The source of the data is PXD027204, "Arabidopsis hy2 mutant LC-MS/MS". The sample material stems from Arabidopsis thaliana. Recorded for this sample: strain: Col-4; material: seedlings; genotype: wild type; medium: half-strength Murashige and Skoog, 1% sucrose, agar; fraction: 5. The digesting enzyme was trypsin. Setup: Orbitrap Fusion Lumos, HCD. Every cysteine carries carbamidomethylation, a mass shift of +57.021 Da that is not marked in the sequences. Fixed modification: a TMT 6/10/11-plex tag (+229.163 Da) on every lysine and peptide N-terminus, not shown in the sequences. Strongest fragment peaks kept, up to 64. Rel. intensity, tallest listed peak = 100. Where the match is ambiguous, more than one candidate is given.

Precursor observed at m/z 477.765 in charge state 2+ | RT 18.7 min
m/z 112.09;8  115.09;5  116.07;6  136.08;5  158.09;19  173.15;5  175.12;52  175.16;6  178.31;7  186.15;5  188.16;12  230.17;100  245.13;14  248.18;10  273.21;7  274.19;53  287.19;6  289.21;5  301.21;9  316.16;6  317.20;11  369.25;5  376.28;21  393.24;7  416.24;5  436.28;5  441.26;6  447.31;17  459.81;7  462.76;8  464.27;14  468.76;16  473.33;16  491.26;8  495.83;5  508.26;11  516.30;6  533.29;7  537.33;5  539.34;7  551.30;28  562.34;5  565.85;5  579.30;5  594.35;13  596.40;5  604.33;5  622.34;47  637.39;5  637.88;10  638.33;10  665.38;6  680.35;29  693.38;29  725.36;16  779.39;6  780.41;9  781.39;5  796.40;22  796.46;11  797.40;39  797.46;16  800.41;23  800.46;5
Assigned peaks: 175.12 [y1 +R], 491.26 [y5], 638.33 [y6 +F], 317.20 [b1 +S], 464.27 [b2 +F], 551.30 [b3 +S], 622.34 [b4 +A], 693.38 [b5 +A], 780.41 [b6 +S], 158.09 [y1-NH3], 245.13 [y2-NH3], 316.16 [y3-NH3], 533.29 [b3-H2O], 604.33 [b4-H2O], 289.21 [a1], 436.28 [a2], 594.35 [a4], 665.38 [a5], 468.76 [parent-H2O 2+], 112.09 [imm(R-NH3)], 230.17 [intact tag]
Sequence: SFSAASR [99%]
Mods: only the fixed ones
Chemical formula: C38[13C]4H68N11[15N]O13
Share of listed intensity explained: 47%
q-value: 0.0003
Order not fixed by the main ion series: none